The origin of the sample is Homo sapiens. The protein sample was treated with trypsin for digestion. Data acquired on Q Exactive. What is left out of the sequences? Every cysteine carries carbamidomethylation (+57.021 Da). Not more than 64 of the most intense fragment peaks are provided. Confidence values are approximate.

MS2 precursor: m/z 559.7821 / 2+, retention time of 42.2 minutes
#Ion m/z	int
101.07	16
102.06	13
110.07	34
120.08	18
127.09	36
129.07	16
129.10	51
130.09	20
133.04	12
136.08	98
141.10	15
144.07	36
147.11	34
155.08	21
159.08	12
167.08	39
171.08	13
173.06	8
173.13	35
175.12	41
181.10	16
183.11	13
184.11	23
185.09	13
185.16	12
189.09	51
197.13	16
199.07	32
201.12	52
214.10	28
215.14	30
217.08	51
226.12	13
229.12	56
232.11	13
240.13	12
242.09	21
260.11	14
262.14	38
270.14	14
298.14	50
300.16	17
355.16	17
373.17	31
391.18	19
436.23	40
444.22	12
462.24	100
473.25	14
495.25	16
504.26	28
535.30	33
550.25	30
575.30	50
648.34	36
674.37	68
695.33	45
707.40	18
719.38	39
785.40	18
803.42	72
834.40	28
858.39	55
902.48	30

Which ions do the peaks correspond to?
147.11 y(1)+ +K
262.14 y(2)+ +D
391.18 y(3)+ +E
504.26 y(4)+ +L
575.30 y(5)+ +A
674.37 y(6)+ +V
803.42 y(7)+ +E
902.48 y(8)+ +V
217.08 b(2)+ +DT
129.10 y(1)-H2O+
130.09 y(1)-NH3+
373.17 y(3)-H2O+
785.40 y(7)-H2O+
199.07 b(2)-H2O+
298.14 b(3)-H2O+
189.09 a(2)+
300.16 int(EVA)
102.06 imm(E)

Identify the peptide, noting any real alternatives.
  DTVEVALEDK 99%
Probable co-eluting peptide: GDLDASVPSMK (2+, m/z 560.27): b(2)+ 173.06, y(4)+ 462.24, y(6)+ 648.34, y(7)+ 719.38, y(8)+ 834.40